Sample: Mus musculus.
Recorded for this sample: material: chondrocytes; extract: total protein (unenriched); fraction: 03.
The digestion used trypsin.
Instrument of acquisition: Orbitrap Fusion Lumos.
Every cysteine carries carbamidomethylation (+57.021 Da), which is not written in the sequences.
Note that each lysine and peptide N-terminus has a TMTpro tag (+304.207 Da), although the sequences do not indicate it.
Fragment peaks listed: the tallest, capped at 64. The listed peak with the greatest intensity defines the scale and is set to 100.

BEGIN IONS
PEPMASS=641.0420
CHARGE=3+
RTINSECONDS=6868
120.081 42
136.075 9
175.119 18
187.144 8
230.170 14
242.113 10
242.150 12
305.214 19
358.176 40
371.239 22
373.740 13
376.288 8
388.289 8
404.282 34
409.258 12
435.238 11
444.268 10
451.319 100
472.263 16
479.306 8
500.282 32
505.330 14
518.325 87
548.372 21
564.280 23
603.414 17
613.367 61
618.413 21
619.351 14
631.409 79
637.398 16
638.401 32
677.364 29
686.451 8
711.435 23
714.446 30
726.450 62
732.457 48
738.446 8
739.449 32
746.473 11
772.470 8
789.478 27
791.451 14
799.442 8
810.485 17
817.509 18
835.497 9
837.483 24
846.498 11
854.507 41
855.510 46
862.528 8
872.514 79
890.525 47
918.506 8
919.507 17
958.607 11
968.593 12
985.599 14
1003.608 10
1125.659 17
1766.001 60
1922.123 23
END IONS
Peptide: VNLTGTIQLLEIM(ox)R
Reliability: very high, 99%
Modified residues: oxidation on M13; Elemental formula: C78[13C]7H150N20[15N]2O25S; Mass error: +0.2 ppm; Cleavages seen: 11 of 13; Protein: UDP-glucose 4-epimerase (Gale, Q8R059); Protein positions: 106-119
Assigned peaks:
  175.119 y1
  305.214 intact tag
  371.239 y3-CH4SO
  376.288 a1
  404.282 b1
  435.238 y3
  500.282 y4-CH4SO
  518.325 b2
  564.280 y4
  603.414 a3
  613.367 y5-CH4SO
  631.409 b3
  677.364 y5
  714.446 b4-H2O
  726.450 y6-CH4SO
  732.457 b4
  789.478 b5
  854.507 y7-CH4SO
  862.528 a6
  872.514 b6-H2O
  890.525 b6
  918.506 y7
  985.599 b7-H2O
  1003.608 b7
  1125.659 y10-CH4SO